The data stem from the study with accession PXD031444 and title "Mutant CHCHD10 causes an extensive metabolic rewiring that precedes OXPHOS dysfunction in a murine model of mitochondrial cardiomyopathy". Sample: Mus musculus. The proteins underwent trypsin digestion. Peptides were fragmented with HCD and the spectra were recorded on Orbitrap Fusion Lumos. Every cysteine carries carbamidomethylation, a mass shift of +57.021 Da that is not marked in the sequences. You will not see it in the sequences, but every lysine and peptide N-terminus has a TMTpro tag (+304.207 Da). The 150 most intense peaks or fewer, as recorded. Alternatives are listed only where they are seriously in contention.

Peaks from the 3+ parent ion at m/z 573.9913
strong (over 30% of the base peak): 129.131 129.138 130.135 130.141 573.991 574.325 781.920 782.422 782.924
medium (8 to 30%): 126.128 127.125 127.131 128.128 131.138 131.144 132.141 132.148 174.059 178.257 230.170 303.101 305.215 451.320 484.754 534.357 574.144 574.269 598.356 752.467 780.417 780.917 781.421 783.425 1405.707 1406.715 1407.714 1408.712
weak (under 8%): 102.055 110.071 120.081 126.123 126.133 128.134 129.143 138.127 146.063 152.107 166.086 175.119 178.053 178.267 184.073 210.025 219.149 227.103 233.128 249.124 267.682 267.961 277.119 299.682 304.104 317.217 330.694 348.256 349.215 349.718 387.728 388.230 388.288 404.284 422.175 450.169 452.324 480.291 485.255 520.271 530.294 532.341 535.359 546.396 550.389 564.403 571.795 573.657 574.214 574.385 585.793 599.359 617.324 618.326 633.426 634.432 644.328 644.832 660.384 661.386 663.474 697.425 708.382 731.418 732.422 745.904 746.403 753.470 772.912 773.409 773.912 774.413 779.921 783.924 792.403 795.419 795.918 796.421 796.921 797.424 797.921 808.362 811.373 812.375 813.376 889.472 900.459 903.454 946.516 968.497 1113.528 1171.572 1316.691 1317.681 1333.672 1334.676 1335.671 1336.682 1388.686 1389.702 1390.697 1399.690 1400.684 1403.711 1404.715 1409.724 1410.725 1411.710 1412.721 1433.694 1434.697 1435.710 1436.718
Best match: VQEAVDAMVK, carrying a sodium ion in place of a proton (+21.982 Da) at an undetermined site, 0.40
Observed mass: 1718.952 Da
Fragment matches: 451.320 (y(1)), 550.389 (y(2)), 752.467 (y(4)), 889.472 (y(5)), 530.294 (y(7)²⁺), 1316.691 (y(9)), 404.284 (b(1)), 532.341 (b(2)), 661.386 (b(3)), 732.422 (b(4)), 968.497 (b(6)), 573.991 (precursor³⁺), 102.055 (imm E), 305.215 (cleaved tag), 126.123 (tag reporter), 126.128 (tag reporter), 126.133 (tag reporter), 127.125 (tag reporter), 127.131 (tag reporter), 128.128 (tag reporter), 128.134 (tag reporter), 129.131 (tag reporter), 129.138 (tag reporter), 129.143 (tag reporter), 130.135 (tag reporter), 130.141 (tag reporter), 131.138 (tag reporter), 131.144 (tag reporter), 132.141 (tag reporter), 132.148 (tag reporter), 452.324 (y(1) M+1), 753.470 (y(4) M+1)